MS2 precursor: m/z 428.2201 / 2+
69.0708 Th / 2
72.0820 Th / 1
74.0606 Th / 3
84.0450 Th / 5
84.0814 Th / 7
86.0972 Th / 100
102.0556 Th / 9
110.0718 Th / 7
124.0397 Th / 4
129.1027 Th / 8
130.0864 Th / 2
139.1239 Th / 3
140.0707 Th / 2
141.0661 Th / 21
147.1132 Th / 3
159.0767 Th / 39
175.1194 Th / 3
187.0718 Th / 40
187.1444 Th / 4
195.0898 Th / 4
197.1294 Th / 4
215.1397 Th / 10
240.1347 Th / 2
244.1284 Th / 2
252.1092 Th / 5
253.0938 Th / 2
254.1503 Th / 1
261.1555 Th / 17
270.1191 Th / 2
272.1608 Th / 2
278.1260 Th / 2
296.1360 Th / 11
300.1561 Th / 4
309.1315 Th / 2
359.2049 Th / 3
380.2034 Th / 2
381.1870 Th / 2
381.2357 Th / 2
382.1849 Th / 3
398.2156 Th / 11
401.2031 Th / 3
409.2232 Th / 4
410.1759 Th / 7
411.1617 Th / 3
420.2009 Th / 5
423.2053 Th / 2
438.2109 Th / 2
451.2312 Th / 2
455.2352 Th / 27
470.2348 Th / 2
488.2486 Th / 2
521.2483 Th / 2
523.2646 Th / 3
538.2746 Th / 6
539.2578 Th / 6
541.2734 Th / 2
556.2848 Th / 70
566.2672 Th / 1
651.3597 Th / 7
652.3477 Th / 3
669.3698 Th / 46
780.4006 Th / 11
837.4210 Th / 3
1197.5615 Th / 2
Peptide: GEITGHNK (confidence 0.99)
Mods: none; Chemical formula: C35H58N12O13; Share of listed intensity explained: 86%; Backbone bonds with an ion: 6 of 7; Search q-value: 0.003; Source protein: WD repeat-containing protein 1 (WDR1, O75083); Taxon: Homo sapiens; Stretches of unproven order: G1-E2
Peak assignments:
L/I immonium: 86.0972
y5: 556.2848
y6: 669.3698
b2: 187.0718
a2: 159.0767
y4: 455.2352
y2: 261.1555
int(TGH): 296.1360
y7-H2O: 780.4006
y3: 398.2156
int(IT): 215.1397
E immonium: 102.0556
y1-H2O: 129.1027
y6-H2O: 651.3597
H immonium: 110.0718
int(TGHN): 410.1759
K-NH3 immonium: 84.0814
y5-H2O: 538.2746
y5-NH3: 539.2578
E-H2O immonium: 84.0450
int(HN): 252.1092
int(IT-CO): 187.1444
b3: 300.1561
int(ITGH): 409.2232
int(GH): 195.0898
int(IT-H2O): 197.1294
T immonium: 74.0606
y1: 147.1132
y6-NH3: 652.3477
b4: 401.2031
int(GHN): 309.1315
int(TGH-H2O): 278.1260
a3: 272.1608
y2-NH3: 244.1284
y1-NH3: 130.0864
y4-NH3: 438.2109
y3-NH3: 381.1870
y3-H2O: 380.2034

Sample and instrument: Sample: Homo sapiens. The sample: extract: MHC class I immunoprecipitated peptides. Data were acquired on peptides that had not been treated with a protease. Recorded on orbitrap.